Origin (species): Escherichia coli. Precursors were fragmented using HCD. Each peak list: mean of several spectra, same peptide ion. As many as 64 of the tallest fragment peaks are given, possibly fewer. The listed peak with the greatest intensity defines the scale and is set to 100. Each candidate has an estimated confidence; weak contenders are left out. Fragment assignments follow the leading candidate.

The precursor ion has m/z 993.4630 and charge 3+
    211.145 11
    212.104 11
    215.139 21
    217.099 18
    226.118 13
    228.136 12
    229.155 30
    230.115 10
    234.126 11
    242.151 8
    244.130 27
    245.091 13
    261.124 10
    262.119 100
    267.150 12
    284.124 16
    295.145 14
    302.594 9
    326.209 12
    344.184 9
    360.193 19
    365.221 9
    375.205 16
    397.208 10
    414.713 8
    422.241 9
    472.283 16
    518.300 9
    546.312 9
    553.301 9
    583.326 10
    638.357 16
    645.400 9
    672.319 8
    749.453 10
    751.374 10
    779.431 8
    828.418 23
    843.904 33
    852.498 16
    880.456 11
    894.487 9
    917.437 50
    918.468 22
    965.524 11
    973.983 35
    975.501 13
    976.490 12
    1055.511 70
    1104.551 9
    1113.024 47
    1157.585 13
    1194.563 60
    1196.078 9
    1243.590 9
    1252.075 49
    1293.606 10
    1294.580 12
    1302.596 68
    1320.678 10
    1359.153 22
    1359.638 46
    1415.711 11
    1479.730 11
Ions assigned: 672.319 y5+, 828.418 y6+ +R, 414.713 y6++, 1157.585 y9+ +LTD, 751.374 y12++ +ASW, 843.904 y14++ +GQ, 917.437 y15++ +F, 973.983 y16++ +L, 1055.511 y17++ +Y, 1113.024 y18++ +D, 1194.563 y19++ +Y, 1252.075 y20++ +D, 1302.596 y21++ +T, 1359.153 y22++ +L, 262.119 b2+ +FN, 375.205 b3+ +L, 1243.590 y20-NH3++, 1293.606 y21-H2O++, 245.091 b2-NH3+, 234.126 a2+, 215.139 internal-LT, 228.136 internal-NL, 1359.638 y22++ 13C
Potential peptides:
1. FNLTDYDYLFGQASWLTDRYNGYR | confident
Monoisotopic mass: 2977.3671 Da
Matched intensity: 59%
Bonds covered: 13 of 23
Source protein: Uncharacterized protein YdiY (ydiY, P76206)
Residues: 106-129
Stretches of unproven order: F1-N2, G11-Q12, A13-W15, L16-D18, Y20-R24